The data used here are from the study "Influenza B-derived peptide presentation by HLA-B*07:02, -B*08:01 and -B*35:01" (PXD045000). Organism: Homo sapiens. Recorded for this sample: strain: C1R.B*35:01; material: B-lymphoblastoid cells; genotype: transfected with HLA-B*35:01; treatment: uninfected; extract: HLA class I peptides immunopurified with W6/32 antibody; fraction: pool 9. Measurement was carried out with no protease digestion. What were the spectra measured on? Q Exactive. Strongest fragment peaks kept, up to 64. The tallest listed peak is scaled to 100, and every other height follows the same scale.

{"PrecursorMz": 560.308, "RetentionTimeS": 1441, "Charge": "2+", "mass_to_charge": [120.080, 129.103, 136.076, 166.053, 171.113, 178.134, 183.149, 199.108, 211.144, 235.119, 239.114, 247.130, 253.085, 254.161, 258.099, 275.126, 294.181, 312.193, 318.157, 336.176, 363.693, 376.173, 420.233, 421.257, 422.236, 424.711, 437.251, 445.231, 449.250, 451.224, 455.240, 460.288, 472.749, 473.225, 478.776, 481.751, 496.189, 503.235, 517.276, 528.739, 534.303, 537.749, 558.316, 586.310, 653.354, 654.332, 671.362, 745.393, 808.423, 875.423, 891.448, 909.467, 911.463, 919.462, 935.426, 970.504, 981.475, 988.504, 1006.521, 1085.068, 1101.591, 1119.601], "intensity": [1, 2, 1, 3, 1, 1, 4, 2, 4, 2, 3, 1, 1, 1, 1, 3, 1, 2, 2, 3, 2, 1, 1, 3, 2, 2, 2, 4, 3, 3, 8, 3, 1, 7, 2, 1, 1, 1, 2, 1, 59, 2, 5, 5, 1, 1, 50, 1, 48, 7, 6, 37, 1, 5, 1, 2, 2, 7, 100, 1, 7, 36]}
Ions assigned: [(136.08, "immonium Y"), (171.11, "int PT-CO"), (183.15, "a2"), (199.11, "int PT"), (211.14, "b2"), (235.12, "int HP"), (239.11, "int TH"), (247.13, "int HH-CO"), (254.16, "int PR"), (275.13, "int HH"), (294.18, "b3-H2O"), (312.19, "b3"), (376.17, "int THH"), (420.23, "b7++"), (421.26, "a4"), (437.25, "y3"), (449.25, "b4"), (455.24, "y7++"), (473.23, "int PTHH"), (517.28, "y4-NH3"), (534.30, "y4"), (558.32, "a5"), (586.31, "b5"), (654.33, "y5-NH3"), (671.36, "y5"), (808.42, "y6"), (909.47, "y7"), (988.50, "y8-H2O"), (1006.52, "y8"), (1119.60, "prec")]
Possible sequences:
1) IPTHHPRVY (0.99)
Modified residues: none
Formula: C52H78N16O12
Explained intensity: 84%
Taxon: Homo sapiens
Measured neutral mass: 1118.601 Da
Residues whose order the peaks leave open: V8-Y9